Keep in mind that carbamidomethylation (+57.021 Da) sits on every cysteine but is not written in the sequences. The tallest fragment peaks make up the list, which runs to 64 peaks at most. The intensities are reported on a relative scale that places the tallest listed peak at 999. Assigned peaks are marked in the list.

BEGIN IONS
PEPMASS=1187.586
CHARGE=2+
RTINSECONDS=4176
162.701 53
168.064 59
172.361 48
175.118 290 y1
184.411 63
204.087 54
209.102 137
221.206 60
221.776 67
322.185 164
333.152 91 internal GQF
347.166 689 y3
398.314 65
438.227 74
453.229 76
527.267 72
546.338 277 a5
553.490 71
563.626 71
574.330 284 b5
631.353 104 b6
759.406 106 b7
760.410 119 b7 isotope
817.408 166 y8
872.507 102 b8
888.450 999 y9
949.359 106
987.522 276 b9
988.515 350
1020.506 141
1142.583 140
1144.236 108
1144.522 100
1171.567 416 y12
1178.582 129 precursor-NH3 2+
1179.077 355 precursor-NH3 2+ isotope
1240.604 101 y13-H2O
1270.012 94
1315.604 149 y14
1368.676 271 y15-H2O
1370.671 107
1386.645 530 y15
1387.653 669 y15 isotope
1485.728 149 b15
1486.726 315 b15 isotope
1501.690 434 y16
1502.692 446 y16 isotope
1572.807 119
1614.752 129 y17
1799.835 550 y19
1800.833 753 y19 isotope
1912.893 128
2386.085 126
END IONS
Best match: KGQFIGQIDAGSPADAGGLKDGDR as its M+1 isotope
Reliability: strong, 90%
Alternative assignments: n/a
Mods: none; Theoretical neutral mass: 2372.1721 Da; Backbone bonds with an ion: 11 of 23; Species: Mytilus edulis; Residues whose order the peaks leave open: K1-I5, G11-S12, P13-D15, G17-D21, G22-D23

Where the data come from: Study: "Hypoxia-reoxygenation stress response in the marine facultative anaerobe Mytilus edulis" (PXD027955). The sample was taken from Mytilus edulis. Recorded for this sample: material: digestive gland mitochondria; extract: phosphoprotein enrichment; treatment: hypoxia-reoxygenation (10 min anoxia, 15 min reoxygenation). Proteins were digested with trypsin. The experiment used Q Exactive as its mass spectrometer.